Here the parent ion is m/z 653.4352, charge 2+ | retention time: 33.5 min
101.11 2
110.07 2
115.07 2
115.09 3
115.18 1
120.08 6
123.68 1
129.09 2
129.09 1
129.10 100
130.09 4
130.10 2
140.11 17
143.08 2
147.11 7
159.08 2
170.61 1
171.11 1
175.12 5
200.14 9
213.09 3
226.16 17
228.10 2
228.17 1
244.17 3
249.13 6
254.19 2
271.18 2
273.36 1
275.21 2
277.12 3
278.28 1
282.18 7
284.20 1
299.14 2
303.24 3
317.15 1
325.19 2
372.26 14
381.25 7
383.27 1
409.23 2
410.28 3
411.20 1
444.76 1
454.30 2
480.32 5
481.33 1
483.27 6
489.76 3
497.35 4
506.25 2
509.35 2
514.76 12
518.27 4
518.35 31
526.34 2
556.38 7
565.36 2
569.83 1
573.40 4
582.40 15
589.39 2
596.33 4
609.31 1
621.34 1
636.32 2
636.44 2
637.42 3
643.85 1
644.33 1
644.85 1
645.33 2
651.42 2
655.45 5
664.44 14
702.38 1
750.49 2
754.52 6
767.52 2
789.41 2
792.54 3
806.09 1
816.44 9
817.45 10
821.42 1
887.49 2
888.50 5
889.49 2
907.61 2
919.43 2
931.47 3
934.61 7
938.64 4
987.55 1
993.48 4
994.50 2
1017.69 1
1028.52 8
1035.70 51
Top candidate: AAKPK(prop)VVK(prop)PKK
Certainty: probable, 90%
Alternatives: -
Modified residues: propionylation on K5 and propionylation on K8
Molecular formula: C62H112N16O14
Matched intensity: 55%
Bonds covered: 9 of 10
Neutral mass: 1304.856 Da
Residues the ladder does not order: none
Interpreted peaks:
- 101.11: imm K
- 115.09: a2
- 129.10: y1-H2O
- 130.09: y1-NH3
- 143.08: b2
- 147.11: y1
- 271.18: b3
- 275.21: y2
- 372.26: y3
- 381.25: int(PK(prop)V)
- 383.27: int(K(prop)VV)
- 410.28: int(KPK(prop))
- 480.32: int(PK(prop)VV)
- 509.35: int(KPK(prop)V)
- 518.35: y8 2+
- 556.38: y4
- 582.40: y9 2+
- 651.42: b6
- 655.45: y5
- 664.44: int(PK(prop)VVK(prop))
- 750.49: b7
- 754.52: y6
- 934.61: b8
- 938.64: y7
- 1035.70: y8

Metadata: The analysed material came from Homo sapiens. Conditions of this sample: strain: U2OS; material: cells (histone gel bands from total extract). Proteins were digested with trypsin. Data were collected with HCD fragmentation on Q Exactive HF.